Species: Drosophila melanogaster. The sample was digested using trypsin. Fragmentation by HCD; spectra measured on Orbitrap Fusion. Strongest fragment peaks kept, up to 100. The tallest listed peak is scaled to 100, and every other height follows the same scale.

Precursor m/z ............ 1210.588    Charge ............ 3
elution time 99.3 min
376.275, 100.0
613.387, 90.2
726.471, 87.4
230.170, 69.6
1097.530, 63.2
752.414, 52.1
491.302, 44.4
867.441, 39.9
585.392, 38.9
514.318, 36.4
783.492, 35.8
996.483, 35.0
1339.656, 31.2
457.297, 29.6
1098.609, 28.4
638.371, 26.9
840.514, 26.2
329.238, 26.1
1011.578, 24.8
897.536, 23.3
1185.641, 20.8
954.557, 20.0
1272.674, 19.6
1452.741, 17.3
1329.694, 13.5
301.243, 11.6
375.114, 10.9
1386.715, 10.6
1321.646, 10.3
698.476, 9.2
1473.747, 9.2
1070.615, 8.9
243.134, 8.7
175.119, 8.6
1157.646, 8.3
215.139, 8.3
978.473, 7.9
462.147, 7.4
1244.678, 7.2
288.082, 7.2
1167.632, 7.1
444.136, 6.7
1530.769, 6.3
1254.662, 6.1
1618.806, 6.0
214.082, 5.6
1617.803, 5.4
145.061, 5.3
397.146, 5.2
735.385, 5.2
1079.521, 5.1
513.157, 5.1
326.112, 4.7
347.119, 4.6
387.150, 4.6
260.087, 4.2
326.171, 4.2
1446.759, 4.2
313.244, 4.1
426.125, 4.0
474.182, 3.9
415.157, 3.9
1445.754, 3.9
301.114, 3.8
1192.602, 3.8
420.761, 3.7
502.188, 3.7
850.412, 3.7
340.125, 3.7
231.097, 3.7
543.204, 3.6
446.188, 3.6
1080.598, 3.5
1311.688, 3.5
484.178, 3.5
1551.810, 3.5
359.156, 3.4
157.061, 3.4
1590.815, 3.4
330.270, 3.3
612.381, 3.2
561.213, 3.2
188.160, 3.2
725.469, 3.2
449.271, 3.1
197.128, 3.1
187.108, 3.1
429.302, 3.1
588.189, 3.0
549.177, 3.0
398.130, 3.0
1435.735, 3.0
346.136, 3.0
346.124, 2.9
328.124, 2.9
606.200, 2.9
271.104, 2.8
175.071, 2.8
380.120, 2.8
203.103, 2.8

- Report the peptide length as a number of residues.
  34 amino acid residues.

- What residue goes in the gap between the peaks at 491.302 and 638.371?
  Observed 147.069, residue mass 147.068, matched to phenylalanine (F).

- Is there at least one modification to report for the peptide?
  Yes, the following: a TMT 6/10/11-plex tag on the N-terminus and a TMT 6/10/11-plex tag on K34.

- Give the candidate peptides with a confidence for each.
  1. (tmt)-VQGVLGGGGGSSSGGSGSSSGDDVIELTEDNFDK(tmt)	99%

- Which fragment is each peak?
  376.275 y1; 491.302 y2; 638.371 y3; 752.414 y4; 867.441 y5; 996.483 y6; 1097.530 y7; 1339.656 y9; 1452.741 y10; 1551.810 y11; 329.238 b1; 457.297 b2; 514.318 b3; 613.387 b4; 726.471 b5; 783.492 b6; 840.514 b7; 897.536 b8; 954.557 b9; 1011.578 b10; 1098.609 b11; 1185.641 b12; 1272.674 b13; 1329.694 b14; 1386.715 b15; 1473.747 b16; 1530.769 b17; 1617.803 b18; 735.385 y4-NH3; 850.412 y5-NH3; 978.473 y6-H2O; 1079.521 y7-H2O; 1192.602 y8-H2O; 1321.646 y9-H2O; 1080.598 b11-H2O; 1167.632 b12-H2O; 1254.662 b13-H2O; 1311.688 b14-H2O; 301.243 a1; 429.302 a2; 585.392 a4; 698.476 a5; 1070.615 a11; 1157.646 a12; 1244.678 a13; 1445.754 a16; 145.061 internal-GS; 157.061 internal-SS-H2O; 175.071 internal-SS; 197.128 internal-LT-H2O; 203.103 internal-TE-CO; 215.139 internal-LT; 231.097 internal-TE; 243.134 internal-IE; 260.087 internal-SGD; 288.082 internal-GDD; 346.124 internal-TED; 347.119 internal-SSGD; 375.114 internal-SGDD; 387.150 internal-GDDV; 230.170 intact tag; 1446.759 a16 13C; 1618.806 b18 13C